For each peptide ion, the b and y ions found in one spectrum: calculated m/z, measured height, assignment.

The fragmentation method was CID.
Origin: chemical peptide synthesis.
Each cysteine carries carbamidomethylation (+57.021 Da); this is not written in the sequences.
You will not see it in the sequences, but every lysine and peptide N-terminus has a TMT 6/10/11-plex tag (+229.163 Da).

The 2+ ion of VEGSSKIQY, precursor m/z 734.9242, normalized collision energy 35
310.140	20	y2
329.239	270	b1
458.281	400	b2
515.303	90	b3
523.816	500	b6++
580.358	599	b7++
602.335	90	b4
644.387	999	b8++
689.367	80	b5
780.482	70	y4
867.514	100	y5
954.546	80	y6
1011.567	509	y7
1046.625	60	b6
1140.610	450	y8
1159.709	60	b7

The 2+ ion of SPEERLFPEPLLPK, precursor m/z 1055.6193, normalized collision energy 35
317.202	30	b1
376.276	120	y1
473.328	999	y2
543.298	60	b3
544.801	20	b7++
586.413	120	y3
657.848	50	b9++
672.340	60	b4
706.375	40	b10++
719.953	200	y10++
762.917	120	b11++
784.474	300	y11++
796.549	430	y5
819.459	210	b12++
828.441	80	b5
867.985	60	b13++
897.522	300	y13++
925.592	30	y6
941.525	70	b6
1022.645	210	y7
1088.594	180	b7
1169.713	60	y8
1185.646	20	b8
1282.797	50	y9
1314.689	529	b9
1411.742	20	b10
1438.898	60	y10
1524.826	160	b11
1567.941	60	y11
1637.910	639	b12
1734.963	20	b13
1794.036	80	y13

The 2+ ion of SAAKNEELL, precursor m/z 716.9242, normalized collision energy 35
317.202	40	b1
388.239	30	b2
408.771	50	b4++
459.276	40	b3
465.792	90	b5++
530.314	410	b6++
558.827	20	y8++
594.835	749	b7++
651.377	999	b8++
816.534	20	b4
930.577	10	b5
974.572	40	y6
1045.609	40	y7
1059.620	10	b6
1116.646	50	y8

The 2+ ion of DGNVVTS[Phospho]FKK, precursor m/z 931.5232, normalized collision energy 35
345.197	270	b1
376.276	180	y1
402.219	20	b2
516.262	120	b3
615.330	230	b4
624.362	20	y6++
673.896	30	y7++
714.398	330	b5
730.918	20	y8++
733.534	140	y2
743.889	100	b9++
759.428	999	y9++
815.446	270	b6
880.602	420	y3
1047.600	50	y4
1148.648	60	y5
1247.717	60	y6
1346.785	30	y7
1486.771	70	b9
1517.849	230	y9

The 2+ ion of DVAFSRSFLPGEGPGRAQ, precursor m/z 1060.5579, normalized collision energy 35
345.197	90	b1
444.266	30	b2
515.303	40	b3
528.289	20	y5
585.310	240	y6
662.371	30	b4
675.374	20	b10++
686.360	10	y13++
714.353	30	y7
729.876	20	y14++
749.403	30	b5
768.406	50	b12++
771.374	20	y8
796.917	20	b13++
803.410	60	y15++
838.929	110	y16++
845.444	30	b14++
868.427	200	y9
873.954	50	b15++
888.463	999	y17++
905.504	90	b6
952.005	180	b16++
981.511	130	y10
987.523	330	b17++
992.536	50	b7
1128.580	70	y11
1139.605	50	b8
1215.612	110	y12
1252.689	130	b9
1349.741	20	b10
1371.713	20	y13
1406.763	40	b11
1458.745	20	y14
1535.806	260	b12
1592.827	20	b13
1775.919	20	y17

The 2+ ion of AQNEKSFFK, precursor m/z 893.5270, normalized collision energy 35
301.207	170	b1
376.276	999	y1
429.266	210	b2
515.308	90	b5++
523.344	440	y2
543.309	220	b3
557.855	669	y5++
558.824	140	b6++
622.376	140	y6++
632.359	350	b7++
670.413	410	y3
672.351	629	b4
679.398	370	y7++
705.893	430	b8++
743.427	539	y8++
757.445	839	y4
1029.609	509	b5
1114.703	749	y5
1116.641	320	b6
1243.745	210	y6
1263.710	330	b7
1357.788	220	y7
1410.778	889	b8
1485.847	210	y8

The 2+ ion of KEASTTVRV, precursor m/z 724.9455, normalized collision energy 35
274.187	40	y2
373.256	40	y3
437.774	30	b4++
474.303	30	y4
488.297	40	b5++
538.821	240	b6++
575.351	30	y5
587.428	170	b1
588.355	230	b7++
662.383	80	y6
666.406	999	b8++
733.420	230	y7
787.508	50	b3
862.463	140	y8
874.540	40	b4
975.588	30	b5
1076.635	50	b6
1175.704	100	b7

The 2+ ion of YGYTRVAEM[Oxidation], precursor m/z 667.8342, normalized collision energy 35
435.737	100	b5++
520.790	100	b7++
585.311	999	b8++
613.318	200	b3
942.435	100	y8

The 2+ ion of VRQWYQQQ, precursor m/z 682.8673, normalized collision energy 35
275.135	30	y2
329.239	50	b1
400.242	20	b4++
403.194	20	y3
481.774	70	b5++
485.340	60	b2
518.752	20	y7++
545.803	350	b6++
566.257	30	y4
609.833	999	b7++
613.398	50	b3
752.336	10	y5
799.478	100	b4
880.395	10	y6
962.541	170	b5
1036.496	60	y7
1090.599	220	b6
1218.658	100	b7